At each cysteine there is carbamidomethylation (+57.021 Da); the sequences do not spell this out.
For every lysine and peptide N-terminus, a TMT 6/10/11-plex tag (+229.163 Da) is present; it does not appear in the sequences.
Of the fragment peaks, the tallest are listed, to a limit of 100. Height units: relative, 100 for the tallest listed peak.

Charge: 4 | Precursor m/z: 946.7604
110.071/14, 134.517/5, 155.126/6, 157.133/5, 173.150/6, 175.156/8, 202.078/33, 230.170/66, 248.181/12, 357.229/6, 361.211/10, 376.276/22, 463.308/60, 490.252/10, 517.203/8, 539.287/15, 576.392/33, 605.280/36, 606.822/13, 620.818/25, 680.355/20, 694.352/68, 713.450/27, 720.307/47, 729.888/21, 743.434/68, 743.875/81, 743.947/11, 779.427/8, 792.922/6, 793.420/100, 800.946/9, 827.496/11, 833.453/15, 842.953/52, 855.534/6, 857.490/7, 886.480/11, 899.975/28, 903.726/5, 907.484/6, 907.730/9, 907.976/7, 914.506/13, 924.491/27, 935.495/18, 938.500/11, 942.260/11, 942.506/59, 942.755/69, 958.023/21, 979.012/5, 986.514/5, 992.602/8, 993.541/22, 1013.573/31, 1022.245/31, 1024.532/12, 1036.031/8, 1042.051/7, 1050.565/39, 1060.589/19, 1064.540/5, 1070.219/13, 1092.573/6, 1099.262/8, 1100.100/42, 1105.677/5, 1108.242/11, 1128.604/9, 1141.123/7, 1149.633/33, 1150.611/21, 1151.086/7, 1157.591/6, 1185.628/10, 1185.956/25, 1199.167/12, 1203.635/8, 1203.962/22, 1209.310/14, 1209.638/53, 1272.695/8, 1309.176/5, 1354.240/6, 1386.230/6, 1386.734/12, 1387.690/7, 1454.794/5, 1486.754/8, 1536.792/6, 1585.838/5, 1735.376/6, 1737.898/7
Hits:
  MEDDKYFVVVNASNIDKDWNHISK, near certain
Mass error: +0.3 ppm
Explained intensity: 70%
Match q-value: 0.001
Source protein: Aminomethyltransferase (gcvT, A0A411DM20)
Protein positions: 102-125
Measured neutral mass: 3783.012 Da
Order not shown by the fragments: none
Peak labels:
- 376.276: y1
- 463.308: y2
- 576.392: y3
- 713.450: y4
- 357.229: y4²⁺
- 827.496: y5
- 1013.573: y6
- 1128.604: y7
- 743.434: y8²⁺
- 800.946: y9²⁺
- 857.490: y10²⁺
- 914.506: y11²⁺
- 958.023: y12²⁺
- 993.541: y13²⁺
- 1050.565: y14²⁺
- 1100.100: y15²⁺
- 1149.633: y16²⁺
- 1199.167: y17²⁺
- 1272.695: y18²⁺
- 1354.240: y19²⁺
- 1022.245: y20³⁺
- 1060.589: y21³⁺
- 361.211: b1
- 490.252: b2
- 605.280: b3
- 720.307: b4
- 539.287: b5²⁺
- 620.818: b6²⁺
- 1387.690: b7
- 694.352: b7²⁺
- 1486.754: b8
- 1585.838: b9
- 793.420: b9²⁺
- 842.953: b10²⁺
- 899.975: b11²⁺
- 935.495: b12²⁺
- 979.012: b13²⁺
- 1036.031: b14²⁺
- 1092.573: b15²⁺
- 1386.230: b18²⁺
- 924.491: b18³⁺
- 986.514: b19³⁺
- 1024.532: b20³⁺
- 1070.219: b21³⁺
- 1042.051: y14-NH3²⁺
- 1141.123: y16-NH3²⁺
- 942.260: prec-H2O⁴⁺
- 942.506: prec-NH3⁴⁺
- 110.071: Imm-H
- 230.170: cleaved tag
- 942.755: prec-NH3⁴⁺ 13C
- 1386.734: b18²⁺ 13C

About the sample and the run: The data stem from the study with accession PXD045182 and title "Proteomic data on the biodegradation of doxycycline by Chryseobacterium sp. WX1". Source organism: Chryseobacterium sp. P567. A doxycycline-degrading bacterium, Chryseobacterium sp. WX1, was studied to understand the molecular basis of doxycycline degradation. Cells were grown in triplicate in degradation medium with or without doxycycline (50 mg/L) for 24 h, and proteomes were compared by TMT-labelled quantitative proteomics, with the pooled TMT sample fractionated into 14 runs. Protein cleavage by trypsin. Note that the data were acquired on Orbitrap Exploris 480 with HCD fragmentation.